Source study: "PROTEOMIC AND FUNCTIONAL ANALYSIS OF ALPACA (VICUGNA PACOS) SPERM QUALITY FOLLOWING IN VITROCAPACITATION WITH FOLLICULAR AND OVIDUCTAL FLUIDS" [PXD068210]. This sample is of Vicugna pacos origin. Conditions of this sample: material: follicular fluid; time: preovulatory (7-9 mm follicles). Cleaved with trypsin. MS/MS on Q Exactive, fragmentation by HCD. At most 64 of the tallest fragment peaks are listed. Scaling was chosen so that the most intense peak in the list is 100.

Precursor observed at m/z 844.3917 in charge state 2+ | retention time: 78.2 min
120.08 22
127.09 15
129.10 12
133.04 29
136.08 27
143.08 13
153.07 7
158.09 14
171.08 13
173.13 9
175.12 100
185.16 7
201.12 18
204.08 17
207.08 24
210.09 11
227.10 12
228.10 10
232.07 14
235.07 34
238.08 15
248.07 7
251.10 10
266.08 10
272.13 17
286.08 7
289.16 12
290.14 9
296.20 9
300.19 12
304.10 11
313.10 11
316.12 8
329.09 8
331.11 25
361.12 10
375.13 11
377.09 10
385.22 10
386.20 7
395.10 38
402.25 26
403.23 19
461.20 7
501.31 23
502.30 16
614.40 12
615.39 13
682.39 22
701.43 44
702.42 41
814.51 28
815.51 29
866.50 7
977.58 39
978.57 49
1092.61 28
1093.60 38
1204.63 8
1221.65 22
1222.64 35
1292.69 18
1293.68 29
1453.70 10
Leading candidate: M[Oxidation]SC[Carbamidomethyl]AEDYLSLVLN[Deamidated]R 75% / something else 25%
Assignments: 133.04 imm C(cam), 136.08 imm Y, 158.09 y1-NH3, 171.08 b2-CH4SO, 173.13 internal LS-CO, 175.12 y1, 201.12 internal LS, 207.08 a2, 232.07 internal C[Carbamidomethyl]A, 235.07 b2, 248.07 internal SC[Carbamidomethyl], 272.13 y2-H2O, 290.14 y2, 300.19 internal SLV, 316.12 internal AED, 331.11 b3-CH4SO, 361.12 internal C[Carbamidomethyl]AE, 377.09 b3-H2O, 385.22 y3-H2O, 386.20 y3-NH3, 395.10 b3, 403.23 y3, 502.30 y4, 615.39 y5, 702.42 y6, 815.51 y7, 978.57 y8, 1093.60 y9, 1204.63 y10-H2O, 1222.64 y10, 1293.68 y11, 1453.70 y12